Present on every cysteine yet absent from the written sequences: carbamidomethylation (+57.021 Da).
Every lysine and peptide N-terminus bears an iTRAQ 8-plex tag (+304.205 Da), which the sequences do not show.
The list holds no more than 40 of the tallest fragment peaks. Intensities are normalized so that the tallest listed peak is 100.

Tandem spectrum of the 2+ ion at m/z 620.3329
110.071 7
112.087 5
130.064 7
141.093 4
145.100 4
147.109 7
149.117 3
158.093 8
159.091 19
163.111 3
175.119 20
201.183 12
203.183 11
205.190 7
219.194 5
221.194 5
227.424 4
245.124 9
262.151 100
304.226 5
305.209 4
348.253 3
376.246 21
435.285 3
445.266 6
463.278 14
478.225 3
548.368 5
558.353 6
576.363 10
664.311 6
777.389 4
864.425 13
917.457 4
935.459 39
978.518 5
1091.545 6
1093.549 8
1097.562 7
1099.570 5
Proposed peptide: ASLWTDSR (very high)
Molecular formula: C47[13C]7H86N15[15N]O17
Organism: Capra hircus
Observed mass: 1238.651 Da
Peaks accounted for:
110.071 7 unassigned
112.087 5 imm R-NH3
130.064 7 unassigned
141.093 4 unassigned
145.100 4 unassigned
147.109 7 unassigned
149.117 3 unassigned
158.093 8 y1-NH3
159.091 19 imm W
163.111 3 unassigned
175.119 20 y1
201.183 12 unassigned
203.183 11 unassigned
205.190 7 unassigned
219.194 5 unassigned
221.194 5 unassigned
227.424 4 unassigned
245.124 9 y2-NH3
262.151 100 y2
304.226 5 unassigned
305.209 4 unassigned
348.253 3 a1
376.246 21 b1
435.285 3 a2
445.266 6 b2-H2O
463.278 14 b2
478.225 3 y4
548.368 5 a3
558.353 6 b3-H2O
576.363 10 b3
664.311 6 y5
777.389 4 y6
864.425 13 y7
917.457 4 unassigned
935.459 39 unassigned
978.518 5 b6
1091.545 6 unassigned
1093.549 8 unassigned
1097.562 7 unassigned
1099.570 5 unassigned

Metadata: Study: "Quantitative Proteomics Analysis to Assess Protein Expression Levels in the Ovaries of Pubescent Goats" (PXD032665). This sample is of Capra hircus origin. The sample was digested using trypsin. Tandem mass spectra were obtained on Q Exactive HF.